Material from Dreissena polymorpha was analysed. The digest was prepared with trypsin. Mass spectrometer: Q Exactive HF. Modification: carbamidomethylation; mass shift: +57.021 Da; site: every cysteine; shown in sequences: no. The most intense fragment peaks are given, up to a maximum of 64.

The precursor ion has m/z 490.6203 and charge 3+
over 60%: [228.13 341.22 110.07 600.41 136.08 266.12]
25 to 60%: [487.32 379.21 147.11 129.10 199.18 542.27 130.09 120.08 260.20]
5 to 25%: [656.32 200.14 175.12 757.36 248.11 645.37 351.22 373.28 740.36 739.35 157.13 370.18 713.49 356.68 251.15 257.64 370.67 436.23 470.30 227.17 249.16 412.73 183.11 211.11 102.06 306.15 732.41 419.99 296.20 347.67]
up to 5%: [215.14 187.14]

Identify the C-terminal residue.
Lysine, K.

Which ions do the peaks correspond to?
  147.11 y1+
  260.20 y2+
  373.28 y3+
  187.14 y3++
  487.32 y4+
  600.41 y5+
  713.49 y6+
  266.12 b3+
  379.21 b4+
  542.27 b5+
  656.32 b6+
  757.36 b7+
  129.10 y1-H2O+
  130.09 y1-NH3+
  470.30 y4-NH3+
  248.11 b3-H2O+
  739.35 b7-H2O+
  370.18 b7-H2O++
  370.67 b7-NH3++
  199.18 internal LI-CO
  200.14 internal IN-CO
  215.14 internal TL
  227.17 internal LI
  228.13 internal IN
  251.15 internal HI
  341.22 internal LIN
  110.07 imm(H)
  136.08 imm(Y)

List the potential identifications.
* GAHIYNTLINLIK, 99%